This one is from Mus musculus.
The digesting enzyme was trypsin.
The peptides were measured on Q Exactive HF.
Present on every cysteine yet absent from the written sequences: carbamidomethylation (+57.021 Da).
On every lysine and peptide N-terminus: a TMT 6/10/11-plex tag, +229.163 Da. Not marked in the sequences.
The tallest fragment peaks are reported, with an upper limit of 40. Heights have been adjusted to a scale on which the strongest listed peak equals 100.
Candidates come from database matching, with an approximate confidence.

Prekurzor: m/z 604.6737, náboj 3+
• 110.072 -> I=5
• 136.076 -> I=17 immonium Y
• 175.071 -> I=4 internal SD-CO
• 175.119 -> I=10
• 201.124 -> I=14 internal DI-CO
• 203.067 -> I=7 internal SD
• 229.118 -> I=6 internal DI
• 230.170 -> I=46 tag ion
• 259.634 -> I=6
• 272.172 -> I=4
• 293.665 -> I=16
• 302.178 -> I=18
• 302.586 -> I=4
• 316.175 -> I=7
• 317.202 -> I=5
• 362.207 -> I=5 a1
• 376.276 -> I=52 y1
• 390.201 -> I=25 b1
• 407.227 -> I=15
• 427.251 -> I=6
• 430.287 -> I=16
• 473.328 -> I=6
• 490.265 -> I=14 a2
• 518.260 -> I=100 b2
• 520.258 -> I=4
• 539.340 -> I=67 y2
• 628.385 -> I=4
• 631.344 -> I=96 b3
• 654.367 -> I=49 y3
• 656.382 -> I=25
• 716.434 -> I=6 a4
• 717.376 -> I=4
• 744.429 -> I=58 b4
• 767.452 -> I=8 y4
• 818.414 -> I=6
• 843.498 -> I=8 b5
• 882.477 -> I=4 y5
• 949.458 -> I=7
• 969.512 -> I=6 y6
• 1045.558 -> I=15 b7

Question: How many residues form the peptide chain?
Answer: The peptide has 11 residues.

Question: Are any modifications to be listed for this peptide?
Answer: No reportable modification.

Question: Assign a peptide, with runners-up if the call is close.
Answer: CQILVSDIDYK
Conf.: 99%
Not ruled out: none close

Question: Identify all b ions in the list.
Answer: b1, b2, b3, b4, b5 and b7.

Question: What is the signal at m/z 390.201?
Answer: The ion observed at m/z 390.201 is b1. It represents the first residue (C), charge 1+.

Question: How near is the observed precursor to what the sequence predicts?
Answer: By calculation the m/z is 604.6708, which means an error of +4.9 ppm.

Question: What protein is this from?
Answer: Nebulin (Neb, A0A571BF58), residues 3096 to 3106.